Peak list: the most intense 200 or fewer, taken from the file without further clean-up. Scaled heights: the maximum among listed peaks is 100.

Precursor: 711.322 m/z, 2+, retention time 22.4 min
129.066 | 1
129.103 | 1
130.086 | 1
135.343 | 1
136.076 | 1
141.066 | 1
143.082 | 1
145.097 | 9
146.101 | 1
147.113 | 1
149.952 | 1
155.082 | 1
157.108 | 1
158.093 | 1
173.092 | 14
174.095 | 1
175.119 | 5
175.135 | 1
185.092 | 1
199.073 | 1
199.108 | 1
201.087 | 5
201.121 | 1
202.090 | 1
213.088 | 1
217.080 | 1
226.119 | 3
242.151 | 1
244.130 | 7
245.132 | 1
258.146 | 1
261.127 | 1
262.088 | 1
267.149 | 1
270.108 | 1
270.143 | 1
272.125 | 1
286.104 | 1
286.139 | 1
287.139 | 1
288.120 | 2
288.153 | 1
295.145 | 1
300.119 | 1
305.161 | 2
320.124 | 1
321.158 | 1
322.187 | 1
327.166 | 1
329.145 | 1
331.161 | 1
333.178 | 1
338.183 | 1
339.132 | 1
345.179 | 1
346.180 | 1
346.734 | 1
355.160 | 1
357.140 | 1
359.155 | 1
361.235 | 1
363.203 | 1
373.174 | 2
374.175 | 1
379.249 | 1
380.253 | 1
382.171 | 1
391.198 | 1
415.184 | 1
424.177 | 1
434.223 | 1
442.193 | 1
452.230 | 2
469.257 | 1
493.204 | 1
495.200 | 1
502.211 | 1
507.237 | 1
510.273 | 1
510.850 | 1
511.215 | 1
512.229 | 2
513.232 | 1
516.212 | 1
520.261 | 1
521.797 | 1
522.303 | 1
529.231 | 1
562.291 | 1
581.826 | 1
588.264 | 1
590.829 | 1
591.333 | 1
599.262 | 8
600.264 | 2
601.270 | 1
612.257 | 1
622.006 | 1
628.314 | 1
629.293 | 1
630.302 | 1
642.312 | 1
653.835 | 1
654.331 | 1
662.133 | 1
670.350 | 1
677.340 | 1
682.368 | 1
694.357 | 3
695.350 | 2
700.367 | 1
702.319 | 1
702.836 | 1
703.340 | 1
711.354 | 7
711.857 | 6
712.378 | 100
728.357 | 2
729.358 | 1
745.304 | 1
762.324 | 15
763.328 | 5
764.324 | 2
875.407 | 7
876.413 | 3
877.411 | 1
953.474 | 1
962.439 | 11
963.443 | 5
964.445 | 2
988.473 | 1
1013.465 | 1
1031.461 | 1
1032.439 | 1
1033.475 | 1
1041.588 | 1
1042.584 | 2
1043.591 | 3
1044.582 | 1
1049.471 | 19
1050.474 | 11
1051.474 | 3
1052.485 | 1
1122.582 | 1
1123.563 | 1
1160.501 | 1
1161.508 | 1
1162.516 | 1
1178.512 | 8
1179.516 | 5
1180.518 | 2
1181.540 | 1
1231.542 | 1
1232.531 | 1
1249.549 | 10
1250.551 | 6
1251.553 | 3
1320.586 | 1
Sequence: TAAESSLYSC[+71.0371]YR (confidence 0.90)
PTMs: propionamide on C10
Elemental formula: C60H92N16O22S
Theoretical neutral mass: 1420.6293 Da
Share of listed intensity explained: 54%
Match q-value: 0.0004
Protein match: Ganglioside-induced differentiation-associated protein 2 (GDAP2, Q9NXN4)
Fragment annotation: 136.08 is immonium Y, 143.08 is int AA, 145.10 is a2, 146.10 is a2 13C, 155.08 is b2-H2O, 157.11 is y1-H2O, 158.09 is y1-NH3, 173.09 is b2, 174.10 is b2 13C, 175.12 is y1, 199.07 is int ES-H2O, 201.09 is int AE, 201.12 is int SL, 202.09 is int AE 13C, 217.08 is int ES, 226.12 is b3-H2O, 244.13 is b3, 245.13 is b3 13C, 262.09 is int SC[+71.0371], 270.11 is int AES-H2O, 270.14 is int SSL-H2O, 272.13 is int AAE, 288.12 is int AES, 288.15 is int SSL, 321.16 is y2-NH3, 338.18 is y2, 345.18 is a4, 355.16 is b4-H2O, 359.16 is int AAES, 373.17 is b4, 374.18 is b4 13C, 442.19 is b5-H2O, 495.20 is y3-NH3, 512.23 is y3, 513.23 is y3 13C, 529.23 is b6-H2O, 599.26 is y4, 600.26 is y4 13C, 601.27 is y4 13C2, 642.31 is b7-H2O, 702.32 is precursor-H2O²⁺, 745.30 is y5-NH3, 762.32 is y5, 763.33 is y5 13C, 764.32 is y5 13C2, 875.41 is y6, 876.41 is y6 13C, 877.41 is y6 13C2, 962.44 is y7, 963.44 is y7 13C, 964.45 is y7 13C2, 1031.46 is y8-H2O, 1032.44 is y8-NH3, 1049.47 is y8, 1050.47 is y8 13C, 1051.47 is y8 13C2, 1052.49 is y8 13C3, 1160.50 is y9-H2O, 1161.51 is y9-H2O 13C, 1162.52 is y9-H2O 13C2, 1178.51 is y9, 1179.52 is y9 13C, 1180.52 is y9 13C2, 1231.54 is y10-H2O, 1249.55 is y10, 1250.55 is y10 13C, 1251.55 is y10 13C2, 1320.59 is y11

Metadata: In terms of species, the sample is from Homo sapiens. Sample conditions: strain: HEK-293T; material: cells; genotype: Flag empty vector; treatment: anti-Flag immunoprecipitation; time: 48 h after transfection; extract: Flag M2-agarose pull-down, SDS-PAGE. Protease for the digest: trypsin. The fragmentation method was HCD, and the measurements were made on Orbitrap Fusion Lumos.